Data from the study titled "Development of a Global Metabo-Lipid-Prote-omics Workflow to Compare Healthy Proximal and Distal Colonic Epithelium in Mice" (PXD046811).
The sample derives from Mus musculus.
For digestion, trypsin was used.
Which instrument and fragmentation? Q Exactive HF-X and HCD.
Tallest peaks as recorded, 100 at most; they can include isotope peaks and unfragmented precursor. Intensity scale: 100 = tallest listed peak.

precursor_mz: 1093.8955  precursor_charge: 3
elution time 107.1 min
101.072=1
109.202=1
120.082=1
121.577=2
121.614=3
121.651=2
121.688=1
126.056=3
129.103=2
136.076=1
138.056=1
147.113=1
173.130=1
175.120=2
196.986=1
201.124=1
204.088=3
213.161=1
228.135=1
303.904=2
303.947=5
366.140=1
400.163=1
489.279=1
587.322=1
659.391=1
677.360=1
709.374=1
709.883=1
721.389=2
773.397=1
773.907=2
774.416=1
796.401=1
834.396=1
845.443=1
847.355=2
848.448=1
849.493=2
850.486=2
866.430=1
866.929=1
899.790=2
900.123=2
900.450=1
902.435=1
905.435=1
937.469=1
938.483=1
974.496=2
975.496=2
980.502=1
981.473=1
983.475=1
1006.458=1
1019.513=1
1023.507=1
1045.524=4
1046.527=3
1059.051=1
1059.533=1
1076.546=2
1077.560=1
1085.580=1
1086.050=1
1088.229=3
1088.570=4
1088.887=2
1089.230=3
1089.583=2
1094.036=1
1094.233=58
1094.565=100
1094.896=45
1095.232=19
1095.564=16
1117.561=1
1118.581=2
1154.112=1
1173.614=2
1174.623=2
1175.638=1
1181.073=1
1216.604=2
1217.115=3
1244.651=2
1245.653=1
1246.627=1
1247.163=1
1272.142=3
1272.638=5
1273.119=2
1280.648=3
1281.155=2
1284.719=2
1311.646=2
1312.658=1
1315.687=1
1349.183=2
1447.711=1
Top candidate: VLEELHKAEDSLLAADETAAKAEADVASLNR
P(correct): 90%
Other contenders: -
Mods: none
Molecular formula: C139H231N39O52
Explained intensity: 10%
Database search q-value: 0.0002
Residues whose order the peaks leave open: V1-L2, E3-H6, A8-A14, A15-D16, E17-T18, A24-D25, V26-A27, S28-N30
Peak labels: y10+ at 1045.524, precursor-NH3+++ 13C at 1088.570, precursor-NH3+++ at 1088.229, y10+ 13C at 1046.527, y12+ at 1244.651, y1+ at 175.120, y11+ 13C at 1174.623, y9+ at 974.496, b6+ at 721.389, y11+ at 1173.614, b7+ at 849.493, y12+ 13C at 1245.653, y6+ at 659.391, y17++ 13C at 866.929, y15++ at 773.397, b2+ at 213.161, y4+ at 489.279, y8+ at 845.443, y11++ at 587.322, y13+ at 1315.687, y17++ at 866.430